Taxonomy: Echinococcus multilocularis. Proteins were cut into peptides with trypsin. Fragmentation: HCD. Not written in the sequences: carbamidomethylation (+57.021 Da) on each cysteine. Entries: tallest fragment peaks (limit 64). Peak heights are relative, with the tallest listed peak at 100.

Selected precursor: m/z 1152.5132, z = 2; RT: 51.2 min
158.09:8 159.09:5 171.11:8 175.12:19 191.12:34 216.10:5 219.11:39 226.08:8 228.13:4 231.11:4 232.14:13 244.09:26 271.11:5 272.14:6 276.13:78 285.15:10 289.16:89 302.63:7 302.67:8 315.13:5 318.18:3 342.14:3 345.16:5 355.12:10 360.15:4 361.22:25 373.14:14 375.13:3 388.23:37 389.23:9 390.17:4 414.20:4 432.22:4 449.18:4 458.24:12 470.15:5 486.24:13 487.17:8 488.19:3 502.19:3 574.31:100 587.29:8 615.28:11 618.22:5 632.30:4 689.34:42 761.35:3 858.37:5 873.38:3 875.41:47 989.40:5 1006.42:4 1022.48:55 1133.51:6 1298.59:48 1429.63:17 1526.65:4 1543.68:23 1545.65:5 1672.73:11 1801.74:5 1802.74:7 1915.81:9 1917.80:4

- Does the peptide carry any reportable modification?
  No modification to report.

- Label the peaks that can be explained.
  y1 +R at 175.12, y2 +G at 232.14, y3 +G at 289.16, y4 +V at 388.23, y5 +W at 574.31, y6 +D at 689.34, y7 +W at 875.41, y8 +F at 1022.48, y10 +FE at 1298.59, y12 +NM at 1543.68, y13 +E at 1672.73, y15 +NE at 1915.81, b2 +AF at 219.11, b3 +G at 276.13, b6 +INE at 632.30, b7 +E at 761.35, b9 +NM at 1006.42, y1-NH3 at 158.09, y3-NH3 at 272.14, y9-H2O at 1133.51, y12-NH3 at 1526.65, b5-NH3 at 486.24, b6-NH3 at 615.28, b9-NH3 at 989.40, a2 at 191.12, internal GI at 171.11, internal NE-CO at 216.10, internal NE-H2O at 226.08, internal IN at 228.13, internal NE at 244.09, internal GIN at 285.15, internal FGI at 318.18, internal NEE-H2O at 355.12, internal NEE at 373.14, internal ENM at 375.13, internal GINE at 414.20, internal FGIN at 432.22, internal FWD at 449.18, internal WDW at 488.19, W immonium at 159.09

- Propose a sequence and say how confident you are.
  AFGINEENMFEFWDWVGGR
P(correct): 0.99
Alternatives: n/a

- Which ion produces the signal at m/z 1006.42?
  Ion: b9. m/z: 1006.42. Corresponds to the first 9 residues (AFGINEENM), charge 1+.

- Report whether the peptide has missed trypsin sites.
  Count: 0.

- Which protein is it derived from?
  Glucose-6-phosphate isomerase (PGI, A7LKP5), residues 246 to 264.